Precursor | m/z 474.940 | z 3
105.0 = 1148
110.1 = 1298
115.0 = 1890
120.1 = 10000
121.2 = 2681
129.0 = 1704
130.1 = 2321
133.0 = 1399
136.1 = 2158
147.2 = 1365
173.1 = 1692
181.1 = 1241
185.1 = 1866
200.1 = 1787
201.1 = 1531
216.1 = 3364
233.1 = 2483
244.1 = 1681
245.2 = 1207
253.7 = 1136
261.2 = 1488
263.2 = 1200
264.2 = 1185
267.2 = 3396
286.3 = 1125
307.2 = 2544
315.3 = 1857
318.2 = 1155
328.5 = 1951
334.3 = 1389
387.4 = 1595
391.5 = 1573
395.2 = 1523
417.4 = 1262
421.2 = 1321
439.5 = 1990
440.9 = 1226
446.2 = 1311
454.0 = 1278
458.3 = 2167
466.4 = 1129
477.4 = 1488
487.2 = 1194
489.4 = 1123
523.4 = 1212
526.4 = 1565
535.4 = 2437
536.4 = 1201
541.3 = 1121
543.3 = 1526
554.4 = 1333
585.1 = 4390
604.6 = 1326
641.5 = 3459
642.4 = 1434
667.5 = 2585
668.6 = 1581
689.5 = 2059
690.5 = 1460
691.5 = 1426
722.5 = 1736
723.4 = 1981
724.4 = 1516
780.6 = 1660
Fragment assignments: immonium H 110.1 | y1 147.2 | b2 216.1 | y3 318.2 | y6++ 334.3 | y4 417.4 | y5 554.4 | y11++ 604.6 | y6 667.5 | y7 780.6
Call: SQISNILLHVNGK
How sure: strong
Mods: none
Calculated monoisotopic mass: 1421.7991 Da
Protein match: Uncharacterized protein (TGME49_221295, S8F7W0)
Protein's organism: Toxoplasma gondii
Order taken from the database: S1-Q2, I3-I6, N11-G12

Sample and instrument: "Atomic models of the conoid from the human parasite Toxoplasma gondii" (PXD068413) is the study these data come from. The biological source of the sample is Toxoplasma gondii. Proteolytic enzyme: trypsin. Mass spectrometer used: Orbitrap Eclipse. The fragment scans are low resolution (about ±0.5 m/z).